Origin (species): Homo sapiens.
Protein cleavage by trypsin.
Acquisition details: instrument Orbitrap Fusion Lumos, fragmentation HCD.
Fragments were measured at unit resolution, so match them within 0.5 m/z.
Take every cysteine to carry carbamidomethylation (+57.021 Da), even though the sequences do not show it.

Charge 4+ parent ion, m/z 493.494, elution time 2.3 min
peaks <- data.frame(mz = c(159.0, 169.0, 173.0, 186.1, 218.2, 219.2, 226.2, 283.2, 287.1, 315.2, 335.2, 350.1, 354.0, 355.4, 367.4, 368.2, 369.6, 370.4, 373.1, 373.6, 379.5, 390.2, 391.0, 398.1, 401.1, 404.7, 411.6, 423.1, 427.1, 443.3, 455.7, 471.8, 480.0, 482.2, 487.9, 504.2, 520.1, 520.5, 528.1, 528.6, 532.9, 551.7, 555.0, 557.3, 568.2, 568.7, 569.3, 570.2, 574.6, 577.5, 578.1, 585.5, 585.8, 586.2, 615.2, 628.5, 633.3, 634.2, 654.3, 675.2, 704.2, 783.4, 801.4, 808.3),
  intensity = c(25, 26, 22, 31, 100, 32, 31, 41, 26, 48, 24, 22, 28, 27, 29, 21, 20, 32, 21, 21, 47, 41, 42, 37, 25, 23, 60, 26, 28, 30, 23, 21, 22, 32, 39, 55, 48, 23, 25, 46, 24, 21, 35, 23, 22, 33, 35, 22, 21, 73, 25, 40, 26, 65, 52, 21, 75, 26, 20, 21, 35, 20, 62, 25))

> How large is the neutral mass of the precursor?
1969.947 Da, which is the difference m/z − 1.00728 multiplied by 4.

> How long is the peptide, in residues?
The peptide is 20 residues long.

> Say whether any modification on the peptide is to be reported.
No, none.

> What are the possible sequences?
KGKADAGKEGNNPAENGDAK (99%)

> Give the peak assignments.
218.2 -> y2 +AK, 390.2 -> y4 +GD, 504.2 -> y5 +N, 633.3 -> y6 +E, 704.2 -> y7 +A, 801.4 -> y8 +P, 186.1 -> b2 +KG, 443.3 -> b9(2+), 471.8 -> b10(2+) +G, 586.2 -> b12(2+) +NN, 482.2 -> b5-H2O

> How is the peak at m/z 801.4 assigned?
m/z 801.4 represents y8, namely the last 8 residues (PAENGDAK), charge 1+.

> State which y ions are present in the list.
y2, y4, y5, y6, y7 and y8.